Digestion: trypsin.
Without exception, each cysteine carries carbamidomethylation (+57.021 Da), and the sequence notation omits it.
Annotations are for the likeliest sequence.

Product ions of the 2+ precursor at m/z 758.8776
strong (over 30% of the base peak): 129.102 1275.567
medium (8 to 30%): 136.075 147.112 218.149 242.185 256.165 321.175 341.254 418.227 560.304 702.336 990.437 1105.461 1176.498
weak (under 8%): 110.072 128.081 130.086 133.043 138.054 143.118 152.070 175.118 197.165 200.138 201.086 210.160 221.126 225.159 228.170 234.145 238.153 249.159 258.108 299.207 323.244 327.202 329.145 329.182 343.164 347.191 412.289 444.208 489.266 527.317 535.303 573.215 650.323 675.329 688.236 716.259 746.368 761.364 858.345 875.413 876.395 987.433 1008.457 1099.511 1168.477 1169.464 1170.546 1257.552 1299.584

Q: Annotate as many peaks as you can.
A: y1-18 = 129.102; y1-17 = 130.086; y1 = 147.112; y2-18 = 200.138; int. EA = 201.086; y2 = 218.149; b2-17 = 225.159; int. KV = 228.170; b2 = 242.185; int. ADA = 258.108; int. KVA = 299.207; b3-18 = 323.244; int. ADAA = 329.145; y3-18 = 329.182; b3 = 341.254; y3 = 347.191; b4 = 412.289; y4 = 418.227; y5 = 489.266; b5 = 527.317; y6 = 560.304; y7 = 675.329; y14^2+ = 702.336; y8 = 746.368; y9 = 875.413; y10 = 990.437; y11 = 1105.461; y12 = 1176.498; y13-18 = 1257.552; y13 = 1275.567

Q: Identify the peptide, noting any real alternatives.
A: IKVADDEADAAAEAK
How sure: 0.99

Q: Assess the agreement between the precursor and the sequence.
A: The m/z should be 758.8781 in theory, so the error is -0.7 ppm.

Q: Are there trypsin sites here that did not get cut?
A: Number missed: 1, directly after K2.

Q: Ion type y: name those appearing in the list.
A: y1, y2, y3, y4, y5, y6, y7, y8, y9, y10, y11, y12, y13 and y14.

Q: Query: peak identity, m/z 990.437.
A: m/z 990.437: y10, the last 10 residues (DEADAAAEAK), charge 1+.